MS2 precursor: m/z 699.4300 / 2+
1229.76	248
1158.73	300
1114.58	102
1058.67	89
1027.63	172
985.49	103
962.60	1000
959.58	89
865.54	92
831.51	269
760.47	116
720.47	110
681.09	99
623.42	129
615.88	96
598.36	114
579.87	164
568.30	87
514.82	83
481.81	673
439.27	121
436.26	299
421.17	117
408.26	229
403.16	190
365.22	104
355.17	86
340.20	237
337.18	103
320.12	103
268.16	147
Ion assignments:
340.20: y_3+
439.27: y_4+
865.54: y_8+
962.60: y_9+
481.81: y_9++
1158.73: y_11+
579.87: y_11++
1229.76: y_12+
337.18: b_4+
436.26: b_5+
959.58: b_10+
1058.67: b_11+
598.36: b_12++
408.26: a_5+
268.16: int. APV
365.22: int. PAPV
623.42: int. PTVLLV
Putative IDs:
- APAPVPTVLLVHAL (prob. 0.99)
Modified residues: none
Formula: C67H112N16O16
Matched intensity: 70%
Bonds covered: 8 of 13
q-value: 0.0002
Source protein: Homoserine O-acetyltransferase (metXA, Q1CZY4)
Species: Myxococcus xanthus
Peptide ends: one end was not made by the enzyme
Order taken from the database: A1-P2, T7-L10, A13-L14

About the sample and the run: The sample was prepared from Myxococcus xanthus DK 1622. Sample conditions: strain: DK1622 background; material: cells. Digestion of the proteins employed trypsin. Data were collected with HCD fragmentation on Orbitrap Exploris 480.